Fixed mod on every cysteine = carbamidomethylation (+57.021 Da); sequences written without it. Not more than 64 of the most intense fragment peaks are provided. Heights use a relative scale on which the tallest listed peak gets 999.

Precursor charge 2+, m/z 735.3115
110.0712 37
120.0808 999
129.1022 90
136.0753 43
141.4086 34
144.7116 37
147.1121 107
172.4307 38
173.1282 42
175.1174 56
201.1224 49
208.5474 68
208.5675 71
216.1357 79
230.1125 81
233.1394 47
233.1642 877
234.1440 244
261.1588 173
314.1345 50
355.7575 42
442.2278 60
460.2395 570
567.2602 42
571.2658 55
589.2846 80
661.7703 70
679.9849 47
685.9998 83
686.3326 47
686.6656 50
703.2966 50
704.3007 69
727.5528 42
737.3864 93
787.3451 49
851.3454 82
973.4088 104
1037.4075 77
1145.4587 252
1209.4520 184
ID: FLGDGEM[Oxidation]DEPESK
P(correct): 99%
Calculated monoisotopic mass: 1468.6028 Da
Share of listed intensity explained: 80%
Bonds covered: 9 of 12
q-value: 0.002
Peptide ends: one end was not made by the enzyme
Residues the ladder does not order: G3-D4, G5-E6, P10-E11
Assignments: 120.08 (Imm-F), 233.16 (a2), 460.24 (y4), 1145.46 (y11-CH4SO), 234.14 (y2), 1209.45 (y11), 261.16 (b2), 147.11 (y1), 973.41 (y9-CH4SO), 129.10 (y1-H2O), 851.35 (y7), 589.28 (y5), 216.14 (y2-H2O), 1037.41 (y9), 661.77 (y12^2), 704.30 (y6), 442.23 (y4-H2O), 571.27 (y5-H2O), 314.13 (int PES), 787.35 (y7-CH4SO)

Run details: The proteins underwent trypsin digestion. Acquired on Q Exactive with HCD.